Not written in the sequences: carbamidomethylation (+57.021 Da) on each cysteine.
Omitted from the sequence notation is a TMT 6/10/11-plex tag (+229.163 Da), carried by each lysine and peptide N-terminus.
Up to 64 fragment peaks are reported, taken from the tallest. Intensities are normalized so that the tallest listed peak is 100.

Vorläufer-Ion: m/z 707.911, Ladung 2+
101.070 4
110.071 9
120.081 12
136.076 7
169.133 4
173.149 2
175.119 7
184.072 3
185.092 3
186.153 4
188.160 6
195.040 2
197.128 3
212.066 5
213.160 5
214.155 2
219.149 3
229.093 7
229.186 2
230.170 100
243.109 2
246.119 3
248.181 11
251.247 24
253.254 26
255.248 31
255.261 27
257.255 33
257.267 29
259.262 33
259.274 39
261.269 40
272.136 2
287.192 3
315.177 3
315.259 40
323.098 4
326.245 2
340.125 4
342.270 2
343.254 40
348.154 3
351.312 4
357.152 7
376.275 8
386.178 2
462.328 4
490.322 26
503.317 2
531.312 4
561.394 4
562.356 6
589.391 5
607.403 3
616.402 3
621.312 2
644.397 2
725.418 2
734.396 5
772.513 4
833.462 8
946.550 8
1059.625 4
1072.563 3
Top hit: IPSYYWK
Confidence: good
Alternatives: none close
Molecular formula: C65[13C]8H105N11[15N]2O15 | Theoretical neutral mass: 1413.8062 Da | Share of listed intensity explained: 29% | Bonds covered: 4 of 6 | Precursor neutral mass: 1413.807 Da
Assignments:
101.070 4 (unknown)
110.071 9 (unknown)
120.081 12 (unknown)
136.076 7 (Y immonium)
169.133 4 (unknown)
173.149 2 (unknown)
175.119 7 (unknown)
184.072 3 (unknown)
185.092 3 (unknown)
186.153 4 (unknown)
188.160 6 (unknown)
195.040 2 (unknown)
197.128 3 (unknown)
212.066 5 (unknown)
213.160 5 (unknown)
214.155 2 (unknown)
219.149 3 (unknown)
229.093 7 (unknown)
229.186 2 (unknown)
230.170 100 (tag ion)
243.109 2 (unknown)
246.119 3 (unknown)
248.181 11 (unknown)
251.247 24 (unknown)
253.254 26 (unknown)
255.248 31 (unknown)
255.261 27 (unknown)
257.255 33 (unknown)
257.267 29 (unknown)
259.262 33 (unknown)
259.274 39 (unknown)
261.269 40 (unknown)
272.136 2 (unknown)
287.192 3 (unknown)
315.177 3 (unknown)
315.259 40 (a1)
323.098 4 (unknown)
326.245 2 (unknown)
340.125 4 (unknown)
342.270 2 (unknown)
343.254 40 (b1)
348.154 3 (unknown)
351.312 4 (unknown)
357.152 7 (unknown)
376.275 8 (y1)
386.178 2 (unknown)
462.328 4 (unknown)
490.322 26 (unknown)
503.317 2 (unknown)
531.312 4 (unknown)
561.394 4 (unknown)
562.356 6 (y2)
589.391 5 (unknown)
607.403 3 (unknown)
616.402 3 (unknown)
621.312 2 (unknown)
644.397 2 (unknown)
725.418 2 (y3)
734.396 5 (unknown)
772.513 4 (unknown)
833.462 8 (unknown)
946.550 8 (unknown)
1059.625 4 (unknown)
1072.563 3 (y6)

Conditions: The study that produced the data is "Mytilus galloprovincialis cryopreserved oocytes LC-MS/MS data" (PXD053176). Sampled organism(s): Mytilus galloprovincialis. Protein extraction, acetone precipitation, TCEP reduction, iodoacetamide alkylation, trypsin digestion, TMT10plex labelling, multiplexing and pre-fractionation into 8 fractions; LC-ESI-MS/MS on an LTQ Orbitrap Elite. Recorded for this sample: material: oocytes; multiplexed conditions: seawater control, DMSO 1.5 M, ethylene glycol 1.5 M, each cryoprotectant with flash freezing or monitored slow freezing; fraction: 8. The proteins were cleaved with trypsin. Acquired on LTQ Orbitrap Elite.